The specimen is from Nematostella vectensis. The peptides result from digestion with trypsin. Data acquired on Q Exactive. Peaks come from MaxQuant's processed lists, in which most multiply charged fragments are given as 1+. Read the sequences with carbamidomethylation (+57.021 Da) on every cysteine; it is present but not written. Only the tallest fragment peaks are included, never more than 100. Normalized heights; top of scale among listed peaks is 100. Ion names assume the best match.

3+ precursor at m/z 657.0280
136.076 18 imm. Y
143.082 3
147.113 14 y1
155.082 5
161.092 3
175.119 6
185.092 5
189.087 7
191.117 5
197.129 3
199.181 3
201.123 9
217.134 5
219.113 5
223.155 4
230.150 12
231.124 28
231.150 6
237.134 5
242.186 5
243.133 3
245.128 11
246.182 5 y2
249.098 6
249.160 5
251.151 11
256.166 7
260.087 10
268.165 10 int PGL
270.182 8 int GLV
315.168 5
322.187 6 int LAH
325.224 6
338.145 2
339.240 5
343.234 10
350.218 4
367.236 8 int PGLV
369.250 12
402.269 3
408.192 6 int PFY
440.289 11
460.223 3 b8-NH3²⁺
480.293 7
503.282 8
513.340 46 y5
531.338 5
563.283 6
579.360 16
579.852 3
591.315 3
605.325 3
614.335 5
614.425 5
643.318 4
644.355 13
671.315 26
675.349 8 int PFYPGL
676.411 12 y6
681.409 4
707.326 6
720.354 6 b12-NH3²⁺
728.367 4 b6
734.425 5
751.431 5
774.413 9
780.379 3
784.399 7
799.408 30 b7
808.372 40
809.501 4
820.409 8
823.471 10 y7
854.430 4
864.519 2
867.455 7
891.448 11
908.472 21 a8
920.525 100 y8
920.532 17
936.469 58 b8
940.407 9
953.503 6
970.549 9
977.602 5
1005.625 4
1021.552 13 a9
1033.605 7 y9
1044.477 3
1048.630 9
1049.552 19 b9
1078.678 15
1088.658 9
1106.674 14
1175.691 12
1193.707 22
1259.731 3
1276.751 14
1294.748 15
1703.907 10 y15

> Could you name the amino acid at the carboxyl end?
K = lysine.

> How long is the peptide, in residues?
Length: 17 residues.

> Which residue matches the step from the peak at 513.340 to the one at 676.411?
gap=163.071; residue=tyrosine (Y); residue mass=163.063

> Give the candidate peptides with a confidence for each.
#1 KHYADLAHLPFYPGLVK 0.99

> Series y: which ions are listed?
y1, y2, y5, y6, y7, y8, y9 and y15.

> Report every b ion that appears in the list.
b6, b7, b8 and b9.

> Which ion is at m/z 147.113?
m/z 147.113, ion y1, the last residue (K), charge 1+.